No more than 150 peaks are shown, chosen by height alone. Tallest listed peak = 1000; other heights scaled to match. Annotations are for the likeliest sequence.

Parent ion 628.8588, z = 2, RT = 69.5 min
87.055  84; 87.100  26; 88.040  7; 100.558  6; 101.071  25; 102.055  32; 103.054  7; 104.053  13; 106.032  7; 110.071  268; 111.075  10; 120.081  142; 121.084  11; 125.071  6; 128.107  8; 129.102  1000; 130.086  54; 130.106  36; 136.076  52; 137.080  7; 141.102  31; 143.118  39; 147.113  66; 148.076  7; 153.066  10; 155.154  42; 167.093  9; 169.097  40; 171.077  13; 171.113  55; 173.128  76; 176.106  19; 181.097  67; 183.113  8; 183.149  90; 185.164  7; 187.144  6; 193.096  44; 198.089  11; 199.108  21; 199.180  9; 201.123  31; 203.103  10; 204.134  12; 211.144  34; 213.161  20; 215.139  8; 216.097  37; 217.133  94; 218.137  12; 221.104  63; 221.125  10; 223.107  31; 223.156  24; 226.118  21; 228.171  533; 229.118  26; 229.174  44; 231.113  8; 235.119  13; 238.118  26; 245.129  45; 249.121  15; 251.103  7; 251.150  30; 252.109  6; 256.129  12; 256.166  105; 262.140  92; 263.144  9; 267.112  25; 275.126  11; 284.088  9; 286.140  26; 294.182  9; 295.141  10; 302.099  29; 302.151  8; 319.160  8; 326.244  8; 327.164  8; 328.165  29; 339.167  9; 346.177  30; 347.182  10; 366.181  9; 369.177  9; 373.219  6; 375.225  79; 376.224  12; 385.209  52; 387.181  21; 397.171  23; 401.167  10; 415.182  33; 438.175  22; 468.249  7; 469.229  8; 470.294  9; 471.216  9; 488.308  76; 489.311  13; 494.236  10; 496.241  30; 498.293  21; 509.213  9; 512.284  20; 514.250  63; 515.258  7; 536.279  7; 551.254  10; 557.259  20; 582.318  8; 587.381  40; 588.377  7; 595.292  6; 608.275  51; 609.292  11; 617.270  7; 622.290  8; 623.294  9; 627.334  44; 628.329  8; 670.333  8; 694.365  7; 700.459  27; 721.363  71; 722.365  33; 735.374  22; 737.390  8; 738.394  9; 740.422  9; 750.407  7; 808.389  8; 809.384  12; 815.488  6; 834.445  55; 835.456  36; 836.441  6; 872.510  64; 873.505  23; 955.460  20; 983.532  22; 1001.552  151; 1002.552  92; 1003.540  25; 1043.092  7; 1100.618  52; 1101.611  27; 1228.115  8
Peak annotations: 88.04 (imm(D)) | 102.06 (imm(E)) | 129.10 (a1) | 130.09 (y1-NH3) | 130.11 (a1 M+1) | 147.11 (y1) | 185.16 (int(IV-CO)) | 201.12 (int(VE-CO)) | 213.16 (int(IV)) | 228.17 (a2) | 229.12 (int(VE)) | 229.17 (a2 M+1) | 256.17 (b2) | 262.14 (y2) | 263.14 (y2 M+1) | 284.09 (int(EGD-H2O)) | 286.14 (int(VEG)) | 302.10 (int(EGD)) | 326.24 (int(IVL)) | 375.23 (y3) | 376.22 (y3 M+1) | 385.21 (b3) | 401.17 (int(VEGD)) | 415.18 (int(EGDI)) | 470.29 (y4-H2O) | 488.31 (y4) | 489.31 (y4 M+1) | 557.26 (b5) | 587.38 (y5) | 700.46 (y6) | 815.49 (y7) | 872.51 (y8) | 873.51 (y8 M+1) | 1001.55 (y9) | 1002.55 (y9 M+1) | 1100.62 (y10)
First choice: [Carbamidomethyl]-VVEGDIVLLDK, 90%
Modifications: carbamidomethylation on the N-terminus
Chemical formula: C56H97N13O19
Monoisotopic mass: 1255.7024 Da
Matched intensity: 51%
Backbone bonds with an ion: 10 of 10
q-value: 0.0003
Protein: Large ribosomal subunit protein bL21 (rplU, P56046)
Residues: 15-25
Protein's organism: Helicobacter pylori
Precursor neutral mass: 1255.703 Da
Stretches of unproven order: none

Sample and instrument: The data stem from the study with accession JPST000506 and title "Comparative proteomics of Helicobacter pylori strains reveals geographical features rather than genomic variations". Protease used: trypsin.